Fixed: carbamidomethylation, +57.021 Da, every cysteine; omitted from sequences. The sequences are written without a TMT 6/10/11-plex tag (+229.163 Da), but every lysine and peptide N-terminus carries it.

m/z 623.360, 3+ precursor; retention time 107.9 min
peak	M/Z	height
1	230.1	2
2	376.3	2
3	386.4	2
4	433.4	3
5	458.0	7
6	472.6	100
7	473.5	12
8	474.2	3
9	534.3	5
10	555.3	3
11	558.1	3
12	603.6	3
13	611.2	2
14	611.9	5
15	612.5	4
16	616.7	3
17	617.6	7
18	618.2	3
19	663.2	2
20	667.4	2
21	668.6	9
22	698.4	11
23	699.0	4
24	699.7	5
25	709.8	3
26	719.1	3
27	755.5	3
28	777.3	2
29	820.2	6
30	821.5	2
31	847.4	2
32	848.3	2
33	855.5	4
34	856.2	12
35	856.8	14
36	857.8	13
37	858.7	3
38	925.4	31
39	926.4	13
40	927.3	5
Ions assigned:
y1	376.3
y4++	472.6
y6++	603.6
b5	925.4
b7++	698.4
p-H2O+++	617.6
b5 iso1	926.4
Candidate: SCWFDIKPK [95%]
Mods: only the fixed ones; Explained intensity: 52%; Source protein: glutathione transferase (GSTM3, A0A671TME4); Location: 44-52; Measured neutral mass: 1867.058 Da

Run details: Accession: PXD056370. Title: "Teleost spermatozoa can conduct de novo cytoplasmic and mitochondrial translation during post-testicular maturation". The sample was taken from Sparus aurata. The enzyme used for digestion was trypsin. Which fragmentation method? CID. Expect fragment mass errors of up to 0.5 m/z.